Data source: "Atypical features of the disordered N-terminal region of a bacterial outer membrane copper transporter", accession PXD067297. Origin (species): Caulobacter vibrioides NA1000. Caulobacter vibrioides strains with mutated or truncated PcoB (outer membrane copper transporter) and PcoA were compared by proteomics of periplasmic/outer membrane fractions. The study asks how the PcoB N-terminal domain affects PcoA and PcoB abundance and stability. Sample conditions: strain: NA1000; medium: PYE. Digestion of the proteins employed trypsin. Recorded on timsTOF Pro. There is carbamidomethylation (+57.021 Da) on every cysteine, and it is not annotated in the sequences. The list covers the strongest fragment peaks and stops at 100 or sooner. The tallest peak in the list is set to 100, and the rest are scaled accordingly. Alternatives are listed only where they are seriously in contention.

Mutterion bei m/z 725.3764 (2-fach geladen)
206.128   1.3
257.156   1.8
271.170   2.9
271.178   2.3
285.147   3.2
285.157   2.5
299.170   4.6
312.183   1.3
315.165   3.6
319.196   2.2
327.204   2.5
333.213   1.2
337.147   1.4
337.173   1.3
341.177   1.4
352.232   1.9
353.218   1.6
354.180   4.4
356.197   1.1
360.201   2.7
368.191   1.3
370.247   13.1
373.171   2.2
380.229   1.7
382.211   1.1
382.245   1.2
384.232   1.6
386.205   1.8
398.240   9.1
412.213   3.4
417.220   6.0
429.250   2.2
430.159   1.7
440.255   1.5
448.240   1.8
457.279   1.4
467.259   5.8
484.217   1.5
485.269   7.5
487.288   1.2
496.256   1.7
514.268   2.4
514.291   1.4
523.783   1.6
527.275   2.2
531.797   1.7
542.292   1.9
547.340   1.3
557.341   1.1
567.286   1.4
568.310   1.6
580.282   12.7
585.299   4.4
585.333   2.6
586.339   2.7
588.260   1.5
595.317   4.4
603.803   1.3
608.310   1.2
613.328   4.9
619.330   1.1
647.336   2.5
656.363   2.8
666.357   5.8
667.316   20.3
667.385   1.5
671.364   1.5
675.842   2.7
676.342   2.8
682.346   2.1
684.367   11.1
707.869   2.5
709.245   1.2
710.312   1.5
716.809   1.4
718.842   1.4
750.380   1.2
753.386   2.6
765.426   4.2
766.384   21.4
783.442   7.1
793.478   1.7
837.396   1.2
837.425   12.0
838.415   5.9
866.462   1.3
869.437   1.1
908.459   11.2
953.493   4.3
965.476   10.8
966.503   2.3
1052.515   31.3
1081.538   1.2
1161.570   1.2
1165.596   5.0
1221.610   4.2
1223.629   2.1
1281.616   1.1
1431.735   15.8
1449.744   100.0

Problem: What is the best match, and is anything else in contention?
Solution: VGAGLSGAAVSYGANR
Confidence: confident

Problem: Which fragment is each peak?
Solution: 360.201 = y3; 417.220 = y4; 580.282 = y5; 667.316 = y6; 766.384 = y7; 837.425 = y8; 908.459 = y9; 965.476 = y10; 1052.515 = y11; 1165.596 = y12; 647.336 = y14^2+; 675.842 = y15^2+; 285.157 = b4; 398.240 = b5; 485.269 = b6; 542.292 = b7; 613.328 = b8; 684.367 = b9; 783.442 = b10; 1161.570 = b14; 380.229 = b5-18; 467.259 = b6-18; 595.317 = b8-18; 666.357 = b9-18; 765.426 = b10-18; 370.247 = a5; 457.279 = a6; 585.333 = a8; 1449.744 = precursor; 299.170 = int GAGL; 315.165 = int GLSG; 676.342 = y15^2+ M+1

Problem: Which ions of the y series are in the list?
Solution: y3, y4, y5, y6, y7, y8, y9, y10, y11, y12, y14 and y15.